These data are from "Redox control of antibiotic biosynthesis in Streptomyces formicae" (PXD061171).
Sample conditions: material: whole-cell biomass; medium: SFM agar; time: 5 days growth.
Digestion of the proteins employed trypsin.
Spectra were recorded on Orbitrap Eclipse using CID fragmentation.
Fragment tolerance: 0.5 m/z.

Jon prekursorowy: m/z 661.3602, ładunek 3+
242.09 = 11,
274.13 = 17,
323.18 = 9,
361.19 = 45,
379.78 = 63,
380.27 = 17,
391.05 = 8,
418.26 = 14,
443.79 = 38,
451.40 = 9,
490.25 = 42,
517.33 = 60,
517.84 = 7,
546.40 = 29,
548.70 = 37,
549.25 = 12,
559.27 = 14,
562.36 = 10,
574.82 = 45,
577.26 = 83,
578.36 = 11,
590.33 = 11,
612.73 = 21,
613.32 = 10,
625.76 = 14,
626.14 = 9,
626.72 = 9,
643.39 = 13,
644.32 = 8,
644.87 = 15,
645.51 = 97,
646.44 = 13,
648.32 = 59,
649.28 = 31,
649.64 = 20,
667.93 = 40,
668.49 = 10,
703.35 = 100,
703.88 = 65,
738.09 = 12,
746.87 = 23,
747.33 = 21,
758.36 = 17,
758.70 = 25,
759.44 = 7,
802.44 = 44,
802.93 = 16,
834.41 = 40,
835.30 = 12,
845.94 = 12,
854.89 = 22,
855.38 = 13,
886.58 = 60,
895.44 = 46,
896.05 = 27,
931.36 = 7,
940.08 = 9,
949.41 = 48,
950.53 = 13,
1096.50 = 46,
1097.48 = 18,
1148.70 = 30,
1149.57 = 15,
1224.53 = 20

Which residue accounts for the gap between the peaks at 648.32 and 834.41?
The residue matching the gap of 186.09 is tryptophan (W), residue mass 186.08.

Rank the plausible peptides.
[TMTpro]-LQVLQFDWASESVR
Assignment confidence: 99%

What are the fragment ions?
274.13,y2
361.19,y3
418.26,b1
490.25,y4
546.40,b2
548.70,y9++
559.27,y5-H2O
574.82,b7++
577.26,y5
578.36,y5 isotope
612.73,y10++
645.51,b3
646.44,b3 isotope
648.32,y6
649.28,y6 isotope
667.93,b8++
703.35,b9++
738.09,b10-H2O++
746.87,b10++
758.36,b4
802.44,b11-H2O++
834.41,y7
835.30,y7 isotope
845.94,b12-H2O++
854.89,b12++
886.58,b5
895.44,b13-H2O++
931.36,y8-H2O
949.41,y8
950.53,y8 isotope
1096.50,y9
1097.48,y9 isotope
1148.70,b7
1149.57,b7 isotope
1224.53,y10

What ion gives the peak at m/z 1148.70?
The peak at m/z 1148.70 is b7: the first 7 residues (LQVLQFD), charge 1+.

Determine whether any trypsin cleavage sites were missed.
Count: 0.

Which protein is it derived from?
Putative membrane protein (KY5_4282c, A0A291QBX6), residues 158 to 171.

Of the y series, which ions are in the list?
y2, y3, y4, y5, y6, y7, y8, y9 and y10.